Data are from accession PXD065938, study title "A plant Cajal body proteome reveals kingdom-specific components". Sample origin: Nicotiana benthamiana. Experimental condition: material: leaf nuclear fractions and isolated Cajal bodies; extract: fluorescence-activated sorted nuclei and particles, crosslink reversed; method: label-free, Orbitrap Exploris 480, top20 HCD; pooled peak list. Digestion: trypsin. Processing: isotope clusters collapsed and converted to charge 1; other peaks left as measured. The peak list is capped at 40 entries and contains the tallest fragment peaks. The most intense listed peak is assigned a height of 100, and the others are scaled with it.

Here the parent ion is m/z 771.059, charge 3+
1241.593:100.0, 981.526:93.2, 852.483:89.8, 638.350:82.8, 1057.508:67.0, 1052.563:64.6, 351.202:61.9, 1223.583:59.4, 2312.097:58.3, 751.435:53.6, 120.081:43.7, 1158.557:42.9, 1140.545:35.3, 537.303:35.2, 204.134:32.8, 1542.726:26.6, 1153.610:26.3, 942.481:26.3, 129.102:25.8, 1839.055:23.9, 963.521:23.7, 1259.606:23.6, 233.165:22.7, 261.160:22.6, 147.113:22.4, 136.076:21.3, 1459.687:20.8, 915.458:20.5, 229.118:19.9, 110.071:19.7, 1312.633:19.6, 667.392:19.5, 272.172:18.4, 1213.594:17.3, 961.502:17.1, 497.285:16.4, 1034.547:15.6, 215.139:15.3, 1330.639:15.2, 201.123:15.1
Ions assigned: 147.113 (y1); 204.134 (y2); 351.202 (y3); 537.303 (y5); 638.350 (y6); 751.435 (y7); 852.483 (y8); 981.526 (y9); 1052.563 (y10); 1153.610 (y11); 261.160 (b2); 497.285 (b4); 667.392 (b6); 942.481 (b8); 1057.508 (b9); 1158.557 (b10); 1259.606 (b11); 1330.639 (b12); 1459.687 (b13); 129.102 (y1-H2O); 963.521 (y9-H2O); 1034.547 (y10-H2O); 1140.545 (b10-H2O); 1241.593 (b11-H2O); 1312.633 (b12-H2O); 1542.726 (b14-H2O); 233.165 (a2); 215.139 (int TL); 110.071 (Imm-H); 120.081 (Imm-F)
Best candidate: IFVHGLGW(+31.99)DTTAETLTSVFGK (confidence 0.90)
PTMs: dioxidation on W8; Elemental formula: C106H159N25O33; Calculated monoisotopic mass: 2310.1532 Da; Explained intensity: 81%; Bonds covered: 15 of 20; Neutral mass: 2310.155 Da